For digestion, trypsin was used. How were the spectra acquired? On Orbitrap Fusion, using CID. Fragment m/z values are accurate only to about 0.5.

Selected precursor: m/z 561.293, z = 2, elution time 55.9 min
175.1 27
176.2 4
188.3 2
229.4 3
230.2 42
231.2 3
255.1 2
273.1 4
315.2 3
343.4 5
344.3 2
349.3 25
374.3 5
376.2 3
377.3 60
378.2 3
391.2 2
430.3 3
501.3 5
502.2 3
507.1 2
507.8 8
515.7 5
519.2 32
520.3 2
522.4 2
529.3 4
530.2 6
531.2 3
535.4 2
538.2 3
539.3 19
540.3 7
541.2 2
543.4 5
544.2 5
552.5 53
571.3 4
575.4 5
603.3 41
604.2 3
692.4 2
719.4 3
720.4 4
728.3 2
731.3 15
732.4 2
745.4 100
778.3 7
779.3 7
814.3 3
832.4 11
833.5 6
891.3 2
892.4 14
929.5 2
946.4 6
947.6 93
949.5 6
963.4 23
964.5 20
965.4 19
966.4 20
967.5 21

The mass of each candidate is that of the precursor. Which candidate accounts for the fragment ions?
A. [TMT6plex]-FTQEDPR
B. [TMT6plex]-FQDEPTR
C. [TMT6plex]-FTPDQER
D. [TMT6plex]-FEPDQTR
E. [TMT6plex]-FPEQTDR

[TMT6plex]-FPEQTDR, choice E.

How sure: very high
Identified fragments: 175.1 y1; 391.2 y3; 519.2 y4; 745.4 y6; 377.3 b1; 603.3 b3; 731.3 b4; 832.4 b5; 947.6 b6; 273.1 y2-NH3; 501.3 y4-H2O; 728.3 y6-NH3; 929.5 b6-H2O; 349.3 a1; 575.4 a3; 552.5 parent-H2O^2; 378.2 b1 13C; 520.3 y4 13C; 604.2 b3 13C; 732.4 b4 13C; 833.5 b5 13C